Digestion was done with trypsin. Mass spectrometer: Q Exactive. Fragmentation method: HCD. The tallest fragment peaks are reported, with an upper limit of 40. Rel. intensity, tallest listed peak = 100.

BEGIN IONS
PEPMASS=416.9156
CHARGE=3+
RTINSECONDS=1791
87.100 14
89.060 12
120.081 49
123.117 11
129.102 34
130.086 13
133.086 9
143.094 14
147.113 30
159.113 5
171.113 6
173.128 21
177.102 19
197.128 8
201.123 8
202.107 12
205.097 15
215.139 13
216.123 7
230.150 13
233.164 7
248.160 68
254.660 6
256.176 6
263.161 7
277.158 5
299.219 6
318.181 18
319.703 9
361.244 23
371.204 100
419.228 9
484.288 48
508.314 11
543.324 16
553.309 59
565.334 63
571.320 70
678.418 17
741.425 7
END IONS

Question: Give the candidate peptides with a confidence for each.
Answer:
1) RVDLSLGFITK, near certain

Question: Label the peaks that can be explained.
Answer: 371.204 = b3 | 571.320 = b5 | 248.160 = y2 | 565.334 = y5 | 553.309 = b5-H2O | 120.081 = b2-NH3(2+) | 484.288 = b4 | 129.102 = y1-H2O | 147.113 = y1 | 361.244 = y3 | 173.128 = LS-CO internal | 177.102 = b3-H2O(2+) | 318.181 = LGF internal | 678.418 = y6 | 543.324 = a5 | 205.097 = GF internal | 215.139 = IT internal | 130.086 = y1-NH3 | 230.150 = y2-H2O | 508.314 = y4 | 419.228 = GFIT internal | 201.123 = LS internal | 197.128 = IT-H2O internal | 741.425 = b7 | 256.176 = b2 | 171.113 = LG internal | 254.660 = y4(2+) | 277.158 = b5-H2O(2+)

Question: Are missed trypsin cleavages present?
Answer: 1 found, after R1.